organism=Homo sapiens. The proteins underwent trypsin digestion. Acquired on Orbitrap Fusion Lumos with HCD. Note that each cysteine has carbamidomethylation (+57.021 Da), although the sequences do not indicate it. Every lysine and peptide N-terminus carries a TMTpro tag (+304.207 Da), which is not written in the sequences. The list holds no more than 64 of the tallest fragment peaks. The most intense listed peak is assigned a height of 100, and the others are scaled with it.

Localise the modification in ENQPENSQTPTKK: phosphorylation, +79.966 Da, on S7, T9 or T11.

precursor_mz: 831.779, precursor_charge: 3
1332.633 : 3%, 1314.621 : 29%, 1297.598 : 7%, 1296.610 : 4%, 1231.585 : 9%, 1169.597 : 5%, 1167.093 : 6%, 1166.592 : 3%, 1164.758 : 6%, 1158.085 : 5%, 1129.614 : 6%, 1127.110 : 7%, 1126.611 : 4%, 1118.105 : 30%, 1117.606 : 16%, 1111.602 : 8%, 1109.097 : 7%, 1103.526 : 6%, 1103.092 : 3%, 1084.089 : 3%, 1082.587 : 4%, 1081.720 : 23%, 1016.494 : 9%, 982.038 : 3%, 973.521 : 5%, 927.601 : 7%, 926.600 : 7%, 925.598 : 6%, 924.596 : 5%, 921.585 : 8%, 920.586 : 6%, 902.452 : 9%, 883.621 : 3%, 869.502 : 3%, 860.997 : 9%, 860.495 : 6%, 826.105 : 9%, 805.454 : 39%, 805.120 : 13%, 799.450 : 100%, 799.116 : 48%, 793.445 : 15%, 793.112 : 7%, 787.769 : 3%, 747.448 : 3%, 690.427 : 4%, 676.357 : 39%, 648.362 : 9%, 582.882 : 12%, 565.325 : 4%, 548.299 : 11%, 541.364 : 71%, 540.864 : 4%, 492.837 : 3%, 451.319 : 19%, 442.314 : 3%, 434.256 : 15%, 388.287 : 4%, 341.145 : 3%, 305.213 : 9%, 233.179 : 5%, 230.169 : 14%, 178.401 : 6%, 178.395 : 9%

Position of the modification: T9. Written out: ENQPENSQT(ph)PTKK. The site that agrees with b7 at 1103.526 and b8 at 1231.585 is T9 and not S7. The evidence from y3++ at 492.837, y4++ at 541.364 and y4 at 1081.720 fits T9 and not T11.

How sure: secure, 99%
Marked peaks:
prec-H3PO4+++ M+1 799.450
y4++ 541.364
prec-H3PO4+++ 799.116
b3 676.357
b9-H3PO4 1314.621
y4 1081.720
y1 451.319
b1 434.256
y5-H3PO4++ 582.882
b2 548.299
a3 648.362
b5 902.452
b6 1016.494
whole tag 305.213
prec-NH3+++ 826.105
y10-H3PO4++ M+1 860.997
b8 1231.585
y5-H3PO4 1164.758
y10-H3PO4++ 860.495
b7 1103.526
y11++ 973.521
y7-H3PO4++ 690.427
y2 883.621
y2++ 442.314
y8-H3PO4++ 747.448
y3++ 492.837
internal PEN 341.145